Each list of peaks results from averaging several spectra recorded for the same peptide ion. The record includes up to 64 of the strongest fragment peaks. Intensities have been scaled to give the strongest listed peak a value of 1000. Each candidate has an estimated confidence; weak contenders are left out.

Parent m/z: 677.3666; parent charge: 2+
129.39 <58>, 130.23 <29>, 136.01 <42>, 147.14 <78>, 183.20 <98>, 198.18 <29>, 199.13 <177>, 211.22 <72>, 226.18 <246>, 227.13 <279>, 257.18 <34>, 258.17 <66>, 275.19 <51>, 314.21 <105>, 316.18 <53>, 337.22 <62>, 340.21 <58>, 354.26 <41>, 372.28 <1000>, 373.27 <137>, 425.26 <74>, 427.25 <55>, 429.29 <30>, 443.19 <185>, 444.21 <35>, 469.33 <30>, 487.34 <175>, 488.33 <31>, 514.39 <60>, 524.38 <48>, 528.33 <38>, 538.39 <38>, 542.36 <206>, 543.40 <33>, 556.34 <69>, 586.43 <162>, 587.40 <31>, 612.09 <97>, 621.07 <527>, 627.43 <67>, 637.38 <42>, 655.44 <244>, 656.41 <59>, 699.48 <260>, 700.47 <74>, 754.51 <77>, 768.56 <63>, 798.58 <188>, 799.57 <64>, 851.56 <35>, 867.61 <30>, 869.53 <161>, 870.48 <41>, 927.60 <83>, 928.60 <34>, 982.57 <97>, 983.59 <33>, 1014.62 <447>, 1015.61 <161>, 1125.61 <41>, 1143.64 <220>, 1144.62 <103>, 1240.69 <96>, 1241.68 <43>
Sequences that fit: {"IPESEVIVDPQK": "99%"}
Mods: none; Calculated mass: 1352.7187 Da; Intensity explained: 72%
Explained peaks:
372.28 y_3
621.07 y_11++
1014.62 y_9
699.48 y_6
655.44 b_6
1143.64 y_10
798.58 y_7
487.34 y_4
586.43 y_5
1015.61 y_9 isotope
373.27 y_3 isotope
1144.62 y_10 isotope
183.20 a_2
612.09 y_11-H2O++
982.57 b_9
1240.69 y_11
927.60 y_8
147.14 y_1
700.47 y_6 isotope
211.22 b_2
556.34 b_5
627.43 a_6
258.17 y_2-NH3
799.57 y_7 isotope
768.56 b_7
656.41 b_6 isotope
340.21 b_3
427.25 b_4
275.19 y_2
1241.68 y_11 isotope
637.38 b_6-H2O
354.26 y_3-H2O
1125.61 y_10-H2O
538.39 b_5-H2O
528.33 a_5
928.60 y_8 isotope
257.18 y_2-H2O
983.59 b_9 isotope
587.40 y_5 isotope
488.33 y_4 isotope
867.61 b_8
469.33 y_4-H2O

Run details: This one is from Zea mays. The method of fragmentation was HCD. Fragment m/z values are accurate only to about 0.5.